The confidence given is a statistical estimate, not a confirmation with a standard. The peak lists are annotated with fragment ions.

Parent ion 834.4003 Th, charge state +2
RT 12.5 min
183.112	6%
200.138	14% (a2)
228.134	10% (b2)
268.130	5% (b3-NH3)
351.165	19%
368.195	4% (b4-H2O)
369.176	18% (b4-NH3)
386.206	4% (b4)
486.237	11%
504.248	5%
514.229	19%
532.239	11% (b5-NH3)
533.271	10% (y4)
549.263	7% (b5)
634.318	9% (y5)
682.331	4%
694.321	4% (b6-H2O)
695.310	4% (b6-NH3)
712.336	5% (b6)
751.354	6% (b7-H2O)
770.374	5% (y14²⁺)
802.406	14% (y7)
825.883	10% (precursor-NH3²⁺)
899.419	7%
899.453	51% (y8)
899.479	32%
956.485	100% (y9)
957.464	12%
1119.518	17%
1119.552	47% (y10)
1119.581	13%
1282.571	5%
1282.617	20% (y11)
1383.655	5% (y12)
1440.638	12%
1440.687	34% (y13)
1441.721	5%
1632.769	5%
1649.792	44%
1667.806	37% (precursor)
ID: QVGTYYGPPATWEAK
Conf.: fairly confident, 90%
Molecular formula: C78H110N18O23
Mass error: -7.8 ppm
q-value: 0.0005
Stretches of unproven order: P9-A10, W12-K15

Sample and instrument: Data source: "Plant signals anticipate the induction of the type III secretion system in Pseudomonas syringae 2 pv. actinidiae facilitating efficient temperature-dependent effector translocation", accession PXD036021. The sample originates from Pseudomonas syringae. Recorded for this sample: material: culture supernatant (secretome); medium: hrp-inducing minimal medium (HIM). Enzyme: trypsin. The spectra were recorded on TripleTOF 5600.